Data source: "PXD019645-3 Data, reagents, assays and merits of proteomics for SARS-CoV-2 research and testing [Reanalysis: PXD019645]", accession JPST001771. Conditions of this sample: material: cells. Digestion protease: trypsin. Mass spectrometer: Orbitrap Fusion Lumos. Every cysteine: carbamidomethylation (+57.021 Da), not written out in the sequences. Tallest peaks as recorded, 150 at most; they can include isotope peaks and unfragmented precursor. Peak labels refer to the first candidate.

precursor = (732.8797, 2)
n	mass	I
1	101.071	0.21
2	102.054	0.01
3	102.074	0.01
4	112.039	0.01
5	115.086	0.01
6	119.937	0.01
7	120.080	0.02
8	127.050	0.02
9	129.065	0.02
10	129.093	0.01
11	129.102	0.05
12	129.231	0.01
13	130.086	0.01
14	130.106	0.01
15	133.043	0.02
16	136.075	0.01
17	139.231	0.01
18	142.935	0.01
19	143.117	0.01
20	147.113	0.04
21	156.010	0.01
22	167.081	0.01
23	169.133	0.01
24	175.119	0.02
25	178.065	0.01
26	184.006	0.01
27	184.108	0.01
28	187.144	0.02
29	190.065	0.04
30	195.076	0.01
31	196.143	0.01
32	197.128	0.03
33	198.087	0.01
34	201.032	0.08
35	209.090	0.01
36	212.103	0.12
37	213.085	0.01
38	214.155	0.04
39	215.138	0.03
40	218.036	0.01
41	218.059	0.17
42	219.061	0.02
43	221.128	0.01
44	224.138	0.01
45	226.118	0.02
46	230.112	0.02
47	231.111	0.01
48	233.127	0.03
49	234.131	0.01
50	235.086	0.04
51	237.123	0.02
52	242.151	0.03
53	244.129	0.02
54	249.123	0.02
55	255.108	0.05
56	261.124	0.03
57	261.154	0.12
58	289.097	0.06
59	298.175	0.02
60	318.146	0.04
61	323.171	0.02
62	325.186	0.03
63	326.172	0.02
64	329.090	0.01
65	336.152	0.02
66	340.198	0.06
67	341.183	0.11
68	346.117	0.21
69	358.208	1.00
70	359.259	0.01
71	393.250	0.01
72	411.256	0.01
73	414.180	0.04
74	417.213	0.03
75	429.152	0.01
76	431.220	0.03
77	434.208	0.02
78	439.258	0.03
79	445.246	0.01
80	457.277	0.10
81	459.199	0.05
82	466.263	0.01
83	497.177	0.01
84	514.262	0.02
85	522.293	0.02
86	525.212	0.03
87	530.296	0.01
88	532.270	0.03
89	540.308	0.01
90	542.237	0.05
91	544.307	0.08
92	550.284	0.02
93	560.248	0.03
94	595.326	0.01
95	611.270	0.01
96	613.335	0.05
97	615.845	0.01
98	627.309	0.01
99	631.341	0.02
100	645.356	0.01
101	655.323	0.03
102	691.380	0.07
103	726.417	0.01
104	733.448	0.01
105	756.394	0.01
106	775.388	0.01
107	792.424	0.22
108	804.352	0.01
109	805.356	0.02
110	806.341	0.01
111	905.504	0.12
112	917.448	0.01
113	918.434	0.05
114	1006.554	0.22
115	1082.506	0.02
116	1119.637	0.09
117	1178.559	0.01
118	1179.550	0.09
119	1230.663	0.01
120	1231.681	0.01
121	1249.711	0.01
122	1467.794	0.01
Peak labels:
immonium Q 101.071
immonium Q+i 102.074
immonium F 120.080
y1-H2O 129.102
y1-NH3 130.086
y1-H2O+i 130.106
immonium C(cam) 133.043
y1 147.113
internal-VP-CO 169.133
internal-PN-CO 184.108
internal-LT-CO 187.144
a2 190.065
internal-VP 197.128
internal-PN 212.103
internal-QL-CO 214.155
internal-LT 215.138
b2 218.059
b2+i 219.061
internal-TF-CO 221.128
internal-TF-H2O 231.111
internal-QL 242.151
y2-NH3 244.129
internal-TF 249.123
y2 261.154
internal-CQ 289.097
internal-TFS-H2O 318.146
b3-NH3 329.090
internal-TFS 336.152
y3-H2O 340.198
y3-NH3 341.183
b3 346.117
y3 358.208
y4 457.277
b4 459.199
b5-H2O 542.237
y5 544.307
b5 560.248
b6-H2O 655.323
y6 691.380
y7 792.424
y8 905.504
y9 1006.554
y10 1119.637
y11-NH3 1230.663
Peptide call: GCQLTITFSVPNK
Assignment confidence: 99%
PTMs: only the fixed ones; Elemental formula: C64H105N17O20S; Monoisotopic mass: 1463.7443 Da; Error: +0.4 ppm; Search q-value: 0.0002; Order taken from the database: G1-C2